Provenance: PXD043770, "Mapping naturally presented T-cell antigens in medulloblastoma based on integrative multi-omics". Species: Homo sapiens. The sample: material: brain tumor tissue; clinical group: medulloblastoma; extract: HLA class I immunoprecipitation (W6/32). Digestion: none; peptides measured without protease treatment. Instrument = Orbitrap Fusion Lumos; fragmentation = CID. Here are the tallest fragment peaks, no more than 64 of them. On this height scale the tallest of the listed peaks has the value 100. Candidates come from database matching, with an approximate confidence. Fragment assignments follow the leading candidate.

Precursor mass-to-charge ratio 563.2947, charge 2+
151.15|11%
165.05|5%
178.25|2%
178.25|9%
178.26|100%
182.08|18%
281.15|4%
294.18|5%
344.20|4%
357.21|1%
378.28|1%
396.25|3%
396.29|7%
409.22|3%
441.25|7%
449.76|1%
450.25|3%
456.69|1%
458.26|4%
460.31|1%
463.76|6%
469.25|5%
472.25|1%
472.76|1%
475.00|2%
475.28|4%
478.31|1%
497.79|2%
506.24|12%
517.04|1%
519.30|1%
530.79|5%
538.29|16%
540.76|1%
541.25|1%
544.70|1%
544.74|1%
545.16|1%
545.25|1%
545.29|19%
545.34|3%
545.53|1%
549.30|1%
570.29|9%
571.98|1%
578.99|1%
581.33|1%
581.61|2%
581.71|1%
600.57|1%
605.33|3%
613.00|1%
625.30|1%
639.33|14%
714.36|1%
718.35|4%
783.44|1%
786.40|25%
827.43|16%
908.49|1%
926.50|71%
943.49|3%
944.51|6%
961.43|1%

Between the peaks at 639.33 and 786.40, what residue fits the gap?
The interval measures 147.07 and matches phenylalanine (F), residue mass 147.07.

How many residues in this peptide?
A total of 9 residues.

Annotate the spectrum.
* 182.08 = y1 +Y
* 281.15 = y2 +V
* 538.29 = y4 +KE
* 639.33 = y5 +T
* 786.40 = y6 +F
* 450.25 = y7^2 +I
* 944.51 = b8
* 472.76 = b8^2
* 469.25 = b4-18
* 570.29 = b5-18
* 827.43 = b7-18
* 926.50 = b8-18
* 463.76 = b8-18^2
* 357.21 = KEV internal
* 458.26 = TKEV internal

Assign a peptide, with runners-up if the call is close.
  EPIFTKEVY	99%

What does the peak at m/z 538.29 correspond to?
Identity of m/z 538.29: y4 - the last 4 residues (KEVY), charge 1+.

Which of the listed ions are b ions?
b8.

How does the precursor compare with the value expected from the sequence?
Expected m/z 563.2950; deviation -0.5 ppm.